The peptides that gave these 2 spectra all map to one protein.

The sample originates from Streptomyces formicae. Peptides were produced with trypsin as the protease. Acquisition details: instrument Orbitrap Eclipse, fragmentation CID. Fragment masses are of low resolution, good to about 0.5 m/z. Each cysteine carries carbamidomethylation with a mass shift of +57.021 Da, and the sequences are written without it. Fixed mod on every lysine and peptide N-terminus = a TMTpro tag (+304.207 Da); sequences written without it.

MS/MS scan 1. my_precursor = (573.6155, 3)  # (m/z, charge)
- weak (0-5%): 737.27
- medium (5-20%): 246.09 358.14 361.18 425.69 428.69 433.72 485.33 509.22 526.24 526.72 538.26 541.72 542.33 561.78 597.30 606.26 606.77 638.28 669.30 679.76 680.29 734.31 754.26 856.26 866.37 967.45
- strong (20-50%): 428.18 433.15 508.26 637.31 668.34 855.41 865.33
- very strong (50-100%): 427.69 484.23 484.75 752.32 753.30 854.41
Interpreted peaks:
  246.09 y2 +AR
  361.18 y3 +D
  508.26 y4 +F
  637.31 y5 +E
  752.32 y6 +D
  865.33 y7 +L
  433.15 y7++
  526.72 y8++ +W
  561.78 y9++ +A
  597.30 b2 +YE
  668.34 b3 +A
  854.41 b4 +W
  427.69 b4++
  967.45 b5 +L
  484.23 b5++
  541.72 b6++ +D
  606.77 b7++ +E
  680.29 b8++ +F
  737.27 b9++ +D
  734.31 y6-H2O
  509.22 y4 M+1
  638.28 y5 M+1
  669.30 b3 M+1
  753.30 y6 M+1
  855.41 b4 M+1
  866.37 y7 M+1
Best hit: YEAWLDEFDAR
Confidence: almost certain, 99%

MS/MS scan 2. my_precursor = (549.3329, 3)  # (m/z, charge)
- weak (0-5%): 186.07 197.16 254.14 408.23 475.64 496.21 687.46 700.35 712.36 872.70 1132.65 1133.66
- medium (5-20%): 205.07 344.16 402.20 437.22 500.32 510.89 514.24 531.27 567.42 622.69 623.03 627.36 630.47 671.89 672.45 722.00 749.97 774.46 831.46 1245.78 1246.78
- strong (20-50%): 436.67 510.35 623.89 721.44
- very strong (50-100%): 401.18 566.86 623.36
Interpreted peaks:
  205.07 y2 +GE
  401.18 y4 +PV
  514.24 y5 +L
  627.36 y6 +L
  774.46 y7 +F
  831.46 y8 +G
  531.27 b2 +LL
  630.47 b3 +V
  687.46 b4 +G
  408.23 b5++ +Q
  872.70 b6 +G
  436.67 b6++
  510.35 b7++ +F
  1132.65 b8 +L
  566.86 b8++
  1245.78 b9 +L
  623.36 b9++
  671.89 b10++ +P
  721.44 b11++ +V
  749.97 b12++ +G
  496.21 y5-H2O
  712.36 b11-H2O++
  402.20 y4 M+1
  1133.66 b8 M+1
  1246.78 b9 M+1
Best hit: LLVGQGFLLPVGE
Confidence: almost certain, 99%

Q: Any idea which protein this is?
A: Uncharacterized protein (KY5_4364, A0A291QCN0).

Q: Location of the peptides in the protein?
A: YEAWLDEFDAR (342-352), LLVGQGFLLPVGE (495-507).

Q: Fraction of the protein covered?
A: The peptides include 24 of the 507 residues of the protein (5%).